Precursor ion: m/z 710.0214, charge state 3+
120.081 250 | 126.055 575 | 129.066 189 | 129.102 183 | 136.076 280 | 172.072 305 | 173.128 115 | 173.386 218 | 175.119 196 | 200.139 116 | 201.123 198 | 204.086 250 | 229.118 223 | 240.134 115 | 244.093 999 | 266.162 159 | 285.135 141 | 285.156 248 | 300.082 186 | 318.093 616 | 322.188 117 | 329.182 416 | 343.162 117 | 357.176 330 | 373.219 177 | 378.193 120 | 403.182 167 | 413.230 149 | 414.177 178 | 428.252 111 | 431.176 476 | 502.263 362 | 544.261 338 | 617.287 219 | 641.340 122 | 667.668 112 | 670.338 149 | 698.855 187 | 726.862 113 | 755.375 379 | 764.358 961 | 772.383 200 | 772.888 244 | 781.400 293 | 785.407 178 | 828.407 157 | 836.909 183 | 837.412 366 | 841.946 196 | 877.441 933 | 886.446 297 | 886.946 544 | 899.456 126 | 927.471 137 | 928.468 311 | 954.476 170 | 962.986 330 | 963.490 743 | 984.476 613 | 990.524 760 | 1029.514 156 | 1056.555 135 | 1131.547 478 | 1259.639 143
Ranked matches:
1. AGDLVEFHKFPN(hexnac)FTFR	70%
2. AGDLVEFHKFPNFT(hexnac)FR	15%
The fragments leave the site open.
Neutral mass: 2127.042 Da
Matched peaks for the first candidate: b3 = 244.093, y12-H2O^2 = 877.441, y6 = 984.476, y12^2 13C = 886.946, y7 = 1131.547, a4 = 329.182, y11^2 13C = 837.412, b4 = 357.176, y12^2 = 886.446, immonium F = 120.081, y10^2 13C = 772.888, y10^2 = 772.383, y1 = 175.119, b2 = 129.066, y9^2 = 698.855, y11^2 = 836.909, int(EFH) = 414.177, int(FHK) = 413.230, y8 = 1259.639, y2 = 322.188

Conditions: Sample details: organism: human gut microbiota; material: fecal microbes (stool). Proteins were proteolysed with trypsin. Fragmentation by HCD; spectra measured on Orbitrap Fusion.